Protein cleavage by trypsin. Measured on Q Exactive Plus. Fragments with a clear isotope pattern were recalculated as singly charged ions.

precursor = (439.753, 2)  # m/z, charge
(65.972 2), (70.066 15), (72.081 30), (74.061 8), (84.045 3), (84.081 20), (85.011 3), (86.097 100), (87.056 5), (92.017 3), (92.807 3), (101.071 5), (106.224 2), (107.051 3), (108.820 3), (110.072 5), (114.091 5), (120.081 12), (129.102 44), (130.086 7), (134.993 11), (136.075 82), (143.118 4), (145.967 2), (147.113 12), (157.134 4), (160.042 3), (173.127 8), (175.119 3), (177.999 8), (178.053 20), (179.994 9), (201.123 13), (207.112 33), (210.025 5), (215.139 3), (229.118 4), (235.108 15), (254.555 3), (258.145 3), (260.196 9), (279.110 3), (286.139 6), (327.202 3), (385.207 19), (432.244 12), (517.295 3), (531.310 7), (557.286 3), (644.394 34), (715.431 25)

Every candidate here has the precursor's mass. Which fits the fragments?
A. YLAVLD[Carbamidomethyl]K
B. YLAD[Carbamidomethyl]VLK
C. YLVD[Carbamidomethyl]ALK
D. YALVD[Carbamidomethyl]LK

Pick D, YALVD[Carbamidomethyl]LK. For the b and y ions, the match counts are 4 for A, 4 for B, 3 for C and 7 for D.

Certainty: 0.90
Marked peaks: 72.081 -> V immonium; 84.081 -> K-NH3 immonium; 86.097 -> L/I immonium; 129.102 -> y(1)-H2O; 130.086 -> y(1)-NH3; 136.075 -> Y immonium; 147.113 -> y(1); 207.112 -> a(2); 235.108 -> b(2); 258.145 -> int. D[Carbamidomethyl]L-CO; 260.196 -> y(2); 286.139 -> int. D[Carbamidomethyl]L; 385.207 -> int. LVD[Carbamidomethyl]; 432.244 -> y(3); 531.310 -> y(4); 644.394 -> y(5); 715.431 -> y(6)